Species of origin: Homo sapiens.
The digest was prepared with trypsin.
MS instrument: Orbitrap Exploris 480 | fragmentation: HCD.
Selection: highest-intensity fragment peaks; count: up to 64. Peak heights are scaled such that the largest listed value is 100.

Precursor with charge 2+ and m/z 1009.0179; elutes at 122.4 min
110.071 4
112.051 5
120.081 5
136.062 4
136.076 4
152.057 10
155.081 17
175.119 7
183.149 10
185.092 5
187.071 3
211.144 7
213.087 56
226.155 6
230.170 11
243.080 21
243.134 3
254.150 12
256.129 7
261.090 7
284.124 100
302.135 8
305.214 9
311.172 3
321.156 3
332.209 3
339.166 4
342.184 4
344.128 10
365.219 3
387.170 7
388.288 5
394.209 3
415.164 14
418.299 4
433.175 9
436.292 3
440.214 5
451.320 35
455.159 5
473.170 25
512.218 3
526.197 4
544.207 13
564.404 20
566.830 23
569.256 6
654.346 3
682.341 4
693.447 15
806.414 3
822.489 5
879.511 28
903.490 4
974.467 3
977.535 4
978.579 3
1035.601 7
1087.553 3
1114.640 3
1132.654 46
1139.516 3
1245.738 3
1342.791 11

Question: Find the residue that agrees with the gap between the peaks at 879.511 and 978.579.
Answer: Gap 99.068: valine (V), residue mass 99.068.

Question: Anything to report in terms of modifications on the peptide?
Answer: The answer is yes: acetylation on the N-terminus and a TMTpro tag on K16.

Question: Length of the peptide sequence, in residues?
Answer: A total of 16 residues.

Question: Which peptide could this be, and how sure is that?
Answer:
1) (ac)-SMPDAMPLPGVGEELK(tmtpro) - 99%

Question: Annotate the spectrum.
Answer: 284.124 internal-PDA, 213.087 internal-PD, 1132.654 y(8)+, 451.320 y(1)+, 879.511 y(5)+, 473.170 b(4)+, 566.830 y(8)++, 243.080 b(2)-H2O+, 564.404 y(2)+, 155.081 internal-PG, 693.447 y(3)+, 415.164 internal-MPDA, 544.207 b(5)+, 254.150 internal-PGV, 1342.791 y(10)+, 183.149 internal-PL-CO, 344.128 internal-MPD, 305.214 intact tag, 261.090 b(2)+, 211.144 internal-PL, 1035.601 y(7)+, 569.256 internal-PGVGEE, 455.159 b(4)-H2O+, 185.092 internal-PD-CO, 440.214 internal-PGVGE, 822.489 y(4)+, 526.197 b(5)-H2O+, 342.184 internal-MPL, 311.172 internal-PGVG, 978.579 y(6)+, 512.218 internal-PDAMP, 1114.640 y(8)-H2O+, 1245.738 y(9)+, 365.219 internal-PLPG, 187.071 internal-DA, 243.134 internal-EL

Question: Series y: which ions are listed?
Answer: y1, y2, y3, y4, y5, y6, y7, y8, y9 and y10.